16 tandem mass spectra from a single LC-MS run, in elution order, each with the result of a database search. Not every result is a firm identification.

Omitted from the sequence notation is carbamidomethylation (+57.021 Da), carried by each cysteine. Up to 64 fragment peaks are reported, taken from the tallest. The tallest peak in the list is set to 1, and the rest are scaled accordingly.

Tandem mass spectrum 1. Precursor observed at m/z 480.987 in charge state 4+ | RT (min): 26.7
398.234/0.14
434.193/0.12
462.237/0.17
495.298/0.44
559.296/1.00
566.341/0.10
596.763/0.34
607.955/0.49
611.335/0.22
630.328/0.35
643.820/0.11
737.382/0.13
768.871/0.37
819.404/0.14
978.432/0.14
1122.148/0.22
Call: VGEVSYKFDEHAPPM(+15.99)AK [90%]
Intensity explained: 65% | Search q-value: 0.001
Interpreted peaks:
- y4, 462.237
- y5-CH4SO, 495.298
- y5, 559.296
- y16+++, 607.955
- y6, 630.328
- y11++, 643.820
- y13++, 768.871

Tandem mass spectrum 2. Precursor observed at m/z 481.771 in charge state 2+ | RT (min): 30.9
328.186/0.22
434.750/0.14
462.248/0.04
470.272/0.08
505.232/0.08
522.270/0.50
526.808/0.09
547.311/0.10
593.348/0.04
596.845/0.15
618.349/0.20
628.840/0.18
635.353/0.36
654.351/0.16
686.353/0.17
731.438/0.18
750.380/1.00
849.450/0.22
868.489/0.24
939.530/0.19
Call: IVDIPSYR [95%]
Intensity explained: 53% | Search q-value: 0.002 | Protein's organism: Arabidopsis thaliana
Interpreted peaks:
- b3, 328.186
- y4, 522.270
- y5, 635.353
- y6, 750.380
- y7, 849.450

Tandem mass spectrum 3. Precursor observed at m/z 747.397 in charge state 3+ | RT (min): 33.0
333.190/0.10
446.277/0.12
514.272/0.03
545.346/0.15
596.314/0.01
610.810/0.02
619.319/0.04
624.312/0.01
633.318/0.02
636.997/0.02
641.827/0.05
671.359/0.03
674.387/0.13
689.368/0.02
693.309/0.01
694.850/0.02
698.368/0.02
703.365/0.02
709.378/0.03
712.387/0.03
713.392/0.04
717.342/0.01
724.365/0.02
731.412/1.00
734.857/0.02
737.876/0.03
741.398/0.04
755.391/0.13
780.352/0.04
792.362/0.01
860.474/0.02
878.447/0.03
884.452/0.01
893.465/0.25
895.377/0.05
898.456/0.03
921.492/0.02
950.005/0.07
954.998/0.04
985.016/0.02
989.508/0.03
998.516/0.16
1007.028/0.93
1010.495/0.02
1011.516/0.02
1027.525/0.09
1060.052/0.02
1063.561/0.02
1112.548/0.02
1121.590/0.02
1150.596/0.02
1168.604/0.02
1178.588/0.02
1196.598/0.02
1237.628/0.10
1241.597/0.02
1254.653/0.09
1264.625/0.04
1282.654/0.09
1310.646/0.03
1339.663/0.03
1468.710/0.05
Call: not identified

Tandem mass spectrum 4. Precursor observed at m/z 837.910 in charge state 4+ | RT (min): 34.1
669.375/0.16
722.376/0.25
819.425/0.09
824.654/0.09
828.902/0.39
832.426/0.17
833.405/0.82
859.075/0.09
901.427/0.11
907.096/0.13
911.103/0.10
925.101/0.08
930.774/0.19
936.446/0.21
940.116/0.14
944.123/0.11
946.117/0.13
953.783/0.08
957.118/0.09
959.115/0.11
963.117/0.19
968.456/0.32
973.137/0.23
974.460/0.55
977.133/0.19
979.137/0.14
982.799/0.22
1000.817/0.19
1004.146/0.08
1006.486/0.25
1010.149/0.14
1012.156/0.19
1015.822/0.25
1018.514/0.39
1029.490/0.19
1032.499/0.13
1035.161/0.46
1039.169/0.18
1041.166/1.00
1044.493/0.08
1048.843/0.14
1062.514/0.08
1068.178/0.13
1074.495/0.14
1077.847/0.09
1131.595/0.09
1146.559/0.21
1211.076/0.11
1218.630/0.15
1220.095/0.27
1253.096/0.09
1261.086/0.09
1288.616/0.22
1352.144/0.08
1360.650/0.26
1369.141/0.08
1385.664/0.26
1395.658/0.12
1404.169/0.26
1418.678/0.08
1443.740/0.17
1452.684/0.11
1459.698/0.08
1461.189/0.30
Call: unknown

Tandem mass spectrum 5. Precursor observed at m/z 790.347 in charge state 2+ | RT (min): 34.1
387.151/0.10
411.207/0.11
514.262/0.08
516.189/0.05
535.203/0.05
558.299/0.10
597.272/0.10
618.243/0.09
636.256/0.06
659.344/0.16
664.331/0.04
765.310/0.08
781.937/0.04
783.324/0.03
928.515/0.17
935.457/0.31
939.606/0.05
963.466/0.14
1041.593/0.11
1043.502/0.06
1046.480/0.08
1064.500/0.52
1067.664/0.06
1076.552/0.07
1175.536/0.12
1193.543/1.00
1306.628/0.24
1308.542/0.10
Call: no peptide assigned

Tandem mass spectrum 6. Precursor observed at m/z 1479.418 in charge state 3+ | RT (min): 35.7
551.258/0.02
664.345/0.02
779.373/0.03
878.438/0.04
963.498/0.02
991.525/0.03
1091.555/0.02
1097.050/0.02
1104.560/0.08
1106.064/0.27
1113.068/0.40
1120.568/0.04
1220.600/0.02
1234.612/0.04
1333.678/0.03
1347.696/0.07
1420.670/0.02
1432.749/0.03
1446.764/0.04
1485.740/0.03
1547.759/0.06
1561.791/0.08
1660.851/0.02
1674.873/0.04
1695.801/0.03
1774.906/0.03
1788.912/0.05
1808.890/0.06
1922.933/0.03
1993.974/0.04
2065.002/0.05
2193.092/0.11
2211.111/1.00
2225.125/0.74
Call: unassigned

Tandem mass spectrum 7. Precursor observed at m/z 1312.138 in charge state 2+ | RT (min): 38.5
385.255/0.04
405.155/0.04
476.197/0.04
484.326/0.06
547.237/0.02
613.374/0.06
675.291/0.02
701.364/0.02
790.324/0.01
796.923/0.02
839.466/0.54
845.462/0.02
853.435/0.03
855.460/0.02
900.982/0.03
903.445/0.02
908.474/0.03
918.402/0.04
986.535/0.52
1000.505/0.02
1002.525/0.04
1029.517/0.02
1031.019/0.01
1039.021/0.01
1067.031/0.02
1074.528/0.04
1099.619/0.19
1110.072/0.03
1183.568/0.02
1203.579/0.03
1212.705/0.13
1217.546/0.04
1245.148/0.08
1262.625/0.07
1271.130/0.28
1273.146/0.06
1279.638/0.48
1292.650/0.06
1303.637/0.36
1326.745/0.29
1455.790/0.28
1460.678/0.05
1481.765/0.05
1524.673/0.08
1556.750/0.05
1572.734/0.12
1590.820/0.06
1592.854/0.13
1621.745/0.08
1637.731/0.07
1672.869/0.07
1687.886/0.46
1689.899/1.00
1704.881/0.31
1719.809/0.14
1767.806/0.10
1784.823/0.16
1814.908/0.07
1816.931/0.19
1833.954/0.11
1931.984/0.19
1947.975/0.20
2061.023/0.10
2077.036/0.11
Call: no reliable match

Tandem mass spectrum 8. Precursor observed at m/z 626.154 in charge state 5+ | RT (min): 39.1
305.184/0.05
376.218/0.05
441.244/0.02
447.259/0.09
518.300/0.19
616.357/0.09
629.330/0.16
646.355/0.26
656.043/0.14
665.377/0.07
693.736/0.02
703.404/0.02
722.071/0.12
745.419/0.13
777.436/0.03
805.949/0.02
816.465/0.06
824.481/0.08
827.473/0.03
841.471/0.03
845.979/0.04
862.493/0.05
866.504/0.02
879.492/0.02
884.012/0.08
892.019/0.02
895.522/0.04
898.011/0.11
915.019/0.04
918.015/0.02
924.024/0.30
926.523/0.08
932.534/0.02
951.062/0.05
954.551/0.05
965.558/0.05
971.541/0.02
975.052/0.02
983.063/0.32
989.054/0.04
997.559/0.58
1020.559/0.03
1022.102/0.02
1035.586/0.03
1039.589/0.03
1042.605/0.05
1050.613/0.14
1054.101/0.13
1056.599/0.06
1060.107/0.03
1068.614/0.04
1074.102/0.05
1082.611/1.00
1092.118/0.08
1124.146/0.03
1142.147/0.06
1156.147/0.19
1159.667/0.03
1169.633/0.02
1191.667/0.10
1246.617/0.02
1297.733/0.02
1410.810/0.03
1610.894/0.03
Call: AQLQLAEIKHARLAM(+15.99)VGFLGFAVQAAATGK [90%]
Intensity explained: 66% | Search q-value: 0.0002
Interpreted peaks:
- y3, 305.184
- y4, 376.218
- b4, 441.244
- y5, 447.259
- y6, 518.300
- b17+++, 616.357
- y7-NH3, 629.330
- y7, 646.355
- b18+++, 665.377
- b20+++, 722.071
- y8, 745.419
- y9, 816.465
- b15++, 845.979
- b16++, 895.522
- b17-H2O++, 915.019
- b17++, 924.024
- b18-NH3++, 989.054
- b18++, 997.559
- y11, 1020.559
- b19++, 1054.101
- b20-NH3++, 1074.102
- b20++, 1082.611
- b21++, 1156.147
- b22++, 1191.667

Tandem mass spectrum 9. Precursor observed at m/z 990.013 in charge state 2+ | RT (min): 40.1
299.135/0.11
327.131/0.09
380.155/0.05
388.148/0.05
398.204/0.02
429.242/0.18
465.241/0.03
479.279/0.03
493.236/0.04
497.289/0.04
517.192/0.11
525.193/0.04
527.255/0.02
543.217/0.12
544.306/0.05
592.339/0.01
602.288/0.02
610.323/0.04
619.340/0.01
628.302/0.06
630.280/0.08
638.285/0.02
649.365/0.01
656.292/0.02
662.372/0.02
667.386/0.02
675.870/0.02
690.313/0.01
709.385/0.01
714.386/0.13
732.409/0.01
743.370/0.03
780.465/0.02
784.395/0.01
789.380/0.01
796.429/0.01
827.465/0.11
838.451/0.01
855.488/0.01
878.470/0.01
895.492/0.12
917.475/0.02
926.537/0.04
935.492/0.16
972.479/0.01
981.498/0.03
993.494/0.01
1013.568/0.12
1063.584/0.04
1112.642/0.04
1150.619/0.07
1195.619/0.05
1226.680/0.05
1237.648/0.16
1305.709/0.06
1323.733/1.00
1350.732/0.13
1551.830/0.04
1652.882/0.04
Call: YYTDIPNVSVIGIDPNAK [99%]
Intensity explained: 61% | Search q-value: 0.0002
Interpreted peaks:
- a2, 299.135
- b2, 327.131
- int(PNVS), 398.204
- y4, 429.242
- b4-H2O, 525.193
- y5-NH3, 527.255
- b4, 543.217
- a5, 628.302
- b5-H2O, 638.285
- b5, 656.292
- y13++, 662.372
- y7, 714.386
- y8, 827.465
- y9, 926.537
- p-NH3++, 981.498
- y10, 1013.568
- y11, 1112.642
- y12, 1226.680
- y13-H2O, 1305.709
- y13, 1323.733
- y15, 1551.830
- y16, 1652.882

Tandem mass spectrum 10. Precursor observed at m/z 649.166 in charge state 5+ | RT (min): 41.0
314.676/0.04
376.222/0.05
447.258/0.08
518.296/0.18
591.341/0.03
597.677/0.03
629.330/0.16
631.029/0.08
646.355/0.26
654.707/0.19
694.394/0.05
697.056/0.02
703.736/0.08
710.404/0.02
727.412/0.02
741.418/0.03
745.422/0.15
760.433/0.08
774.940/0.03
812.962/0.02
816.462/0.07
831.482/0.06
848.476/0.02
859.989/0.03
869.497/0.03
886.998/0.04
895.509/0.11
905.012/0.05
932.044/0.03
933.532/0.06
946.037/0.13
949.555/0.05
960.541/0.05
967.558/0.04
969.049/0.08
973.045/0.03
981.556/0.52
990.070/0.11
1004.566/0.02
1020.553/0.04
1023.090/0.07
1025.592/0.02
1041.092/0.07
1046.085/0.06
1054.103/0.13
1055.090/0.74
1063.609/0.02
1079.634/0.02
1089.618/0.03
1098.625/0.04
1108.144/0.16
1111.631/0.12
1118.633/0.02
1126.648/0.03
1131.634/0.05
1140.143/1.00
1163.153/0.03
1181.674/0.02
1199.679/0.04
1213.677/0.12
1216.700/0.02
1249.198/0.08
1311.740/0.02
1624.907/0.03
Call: TAQLQLAEIKHARLAM(+15.99)VAFLGFAVQAAATGK [90%]
Intensity explained: 72% | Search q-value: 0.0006
Interpreted peaks:
- y7-H2O++, 314.676
- y4, 376.222
- y5, 447.258
- y6, 518.296
- y7-NH3, 629.330
- b17+++, 631.029
- y7, 646.355
- b18+++, 654.707
- b19+++, 703.736
- y8-H2O, 727.412
- b20+++, 741.418
- y8, 745.422
- b21+++, 760.433
- y9, 816.462
- b17++, 946.037
- y19-H2O++, 960.541
- b18-NH3++, 973.045
- b18++, 981.556
- y11, 1020.553
- b19-H2O++, 1046.085
- b19++, 1055.090
- b20++, 1111.631
- b21-NH3++, 1131.634
- b21++, 1140.143
- b22++, 1213.677
- b23++, 1249.198

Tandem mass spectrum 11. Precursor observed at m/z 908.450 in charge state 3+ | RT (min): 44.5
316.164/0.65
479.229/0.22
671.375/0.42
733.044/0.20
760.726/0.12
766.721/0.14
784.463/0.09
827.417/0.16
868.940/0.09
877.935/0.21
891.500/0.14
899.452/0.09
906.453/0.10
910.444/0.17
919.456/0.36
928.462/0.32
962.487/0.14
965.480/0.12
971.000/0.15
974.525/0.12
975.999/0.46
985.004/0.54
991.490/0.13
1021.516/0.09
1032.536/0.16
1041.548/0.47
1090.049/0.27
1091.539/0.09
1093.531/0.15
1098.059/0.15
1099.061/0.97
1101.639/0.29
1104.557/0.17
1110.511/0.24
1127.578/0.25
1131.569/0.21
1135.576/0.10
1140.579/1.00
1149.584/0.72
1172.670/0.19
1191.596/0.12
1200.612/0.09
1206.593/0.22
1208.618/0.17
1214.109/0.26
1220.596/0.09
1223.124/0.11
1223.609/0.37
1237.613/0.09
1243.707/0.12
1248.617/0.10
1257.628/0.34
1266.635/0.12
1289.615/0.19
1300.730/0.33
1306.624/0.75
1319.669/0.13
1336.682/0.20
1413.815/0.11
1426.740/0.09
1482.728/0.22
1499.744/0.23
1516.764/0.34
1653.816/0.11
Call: no reliable match
A peptide near this m/z would explain some peaks: GPLNNWATHLSDPLHTTIIDTFSSS, charge 3, m/z 908.78; its peaks: b10 1104.557, b11 1191.596, b12 1306.624, b14 1516.764, b15 1653.816

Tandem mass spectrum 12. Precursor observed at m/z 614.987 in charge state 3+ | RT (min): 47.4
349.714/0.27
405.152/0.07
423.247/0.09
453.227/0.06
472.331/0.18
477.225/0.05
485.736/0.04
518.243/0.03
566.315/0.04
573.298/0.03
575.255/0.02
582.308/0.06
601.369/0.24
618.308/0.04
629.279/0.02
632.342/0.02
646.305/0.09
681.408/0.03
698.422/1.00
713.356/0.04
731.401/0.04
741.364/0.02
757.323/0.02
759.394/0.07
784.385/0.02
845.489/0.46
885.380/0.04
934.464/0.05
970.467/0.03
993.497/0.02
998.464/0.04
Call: no peptide assigned

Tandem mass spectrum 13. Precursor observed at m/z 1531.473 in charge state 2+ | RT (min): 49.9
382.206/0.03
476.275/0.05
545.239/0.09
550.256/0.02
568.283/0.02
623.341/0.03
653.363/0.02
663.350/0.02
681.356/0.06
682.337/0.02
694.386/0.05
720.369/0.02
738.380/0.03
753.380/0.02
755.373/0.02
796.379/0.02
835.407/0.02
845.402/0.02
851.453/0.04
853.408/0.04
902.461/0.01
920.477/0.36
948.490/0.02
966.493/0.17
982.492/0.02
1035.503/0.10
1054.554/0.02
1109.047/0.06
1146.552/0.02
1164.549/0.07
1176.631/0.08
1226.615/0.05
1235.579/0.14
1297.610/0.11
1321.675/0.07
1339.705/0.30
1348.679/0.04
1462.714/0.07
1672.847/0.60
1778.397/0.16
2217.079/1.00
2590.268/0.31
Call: unassigned

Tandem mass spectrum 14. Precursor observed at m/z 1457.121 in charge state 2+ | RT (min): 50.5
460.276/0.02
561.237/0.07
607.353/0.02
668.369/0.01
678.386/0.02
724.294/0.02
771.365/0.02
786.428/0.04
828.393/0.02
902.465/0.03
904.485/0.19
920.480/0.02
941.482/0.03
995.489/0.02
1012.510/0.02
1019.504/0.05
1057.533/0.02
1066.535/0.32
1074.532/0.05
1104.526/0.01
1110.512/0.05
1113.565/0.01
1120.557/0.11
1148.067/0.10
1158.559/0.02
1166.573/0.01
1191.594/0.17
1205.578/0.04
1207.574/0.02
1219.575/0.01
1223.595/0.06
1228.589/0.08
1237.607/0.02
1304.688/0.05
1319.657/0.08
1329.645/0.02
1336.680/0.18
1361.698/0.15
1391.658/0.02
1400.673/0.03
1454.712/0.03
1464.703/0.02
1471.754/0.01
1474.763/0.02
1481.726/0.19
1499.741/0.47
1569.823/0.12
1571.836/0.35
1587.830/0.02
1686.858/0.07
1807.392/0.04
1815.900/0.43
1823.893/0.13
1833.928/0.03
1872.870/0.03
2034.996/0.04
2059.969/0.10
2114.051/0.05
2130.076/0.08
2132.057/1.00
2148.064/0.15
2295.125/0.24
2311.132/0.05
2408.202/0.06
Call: not identified

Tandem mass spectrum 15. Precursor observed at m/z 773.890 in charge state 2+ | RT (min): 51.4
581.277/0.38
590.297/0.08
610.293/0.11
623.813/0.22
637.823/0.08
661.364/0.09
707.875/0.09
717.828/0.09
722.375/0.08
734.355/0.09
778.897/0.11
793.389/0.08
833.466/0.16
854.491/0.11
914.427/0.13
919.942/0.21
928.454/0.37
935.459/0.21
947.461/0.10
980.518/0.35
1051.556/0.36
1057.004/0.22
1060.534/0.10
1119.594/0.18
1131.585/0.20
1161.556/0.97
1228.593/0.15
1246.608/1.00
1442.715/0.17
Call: not identified

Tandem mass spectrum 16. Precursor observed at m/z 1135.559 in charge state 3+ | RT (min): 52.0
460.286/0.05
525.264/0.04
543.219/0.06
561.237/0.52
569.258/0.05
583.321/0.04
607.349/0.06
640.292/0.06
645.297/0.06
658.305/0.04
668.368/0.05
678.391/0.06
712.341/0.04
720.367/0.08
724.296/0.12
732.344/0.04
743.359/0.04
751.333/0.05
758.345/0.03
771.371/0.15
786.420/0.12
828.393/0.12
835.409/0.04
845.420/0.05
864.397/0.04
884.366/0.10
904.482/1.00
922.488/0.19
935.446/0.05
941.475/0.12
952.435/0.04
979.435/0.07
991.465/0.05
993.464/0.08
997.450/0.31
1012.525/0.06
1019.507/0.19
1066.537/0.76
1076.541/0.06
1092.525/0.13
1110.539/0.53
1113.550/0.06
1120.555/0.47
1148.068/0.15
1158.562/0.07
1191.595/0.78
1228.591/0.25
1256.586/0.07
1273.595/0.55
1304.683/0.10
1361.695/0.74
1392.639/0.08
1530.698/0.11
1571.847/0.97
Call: unknown

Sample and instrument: Organism: Arabidopsis thaliana. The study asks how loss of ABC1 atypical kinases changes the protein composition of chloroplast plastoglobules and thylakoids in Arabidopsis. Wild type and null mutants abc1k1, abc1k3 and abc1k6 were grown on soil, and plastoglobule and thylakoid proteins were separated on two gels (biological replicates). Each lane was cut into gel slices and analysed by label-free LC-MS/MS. Recorded for this sample: strain: Col-0; time: 2.5 weeks growth; medium: soil, 16 hour photoperiod. Digestion protease: trypsin. Instrument for these spectra: Q Exactive.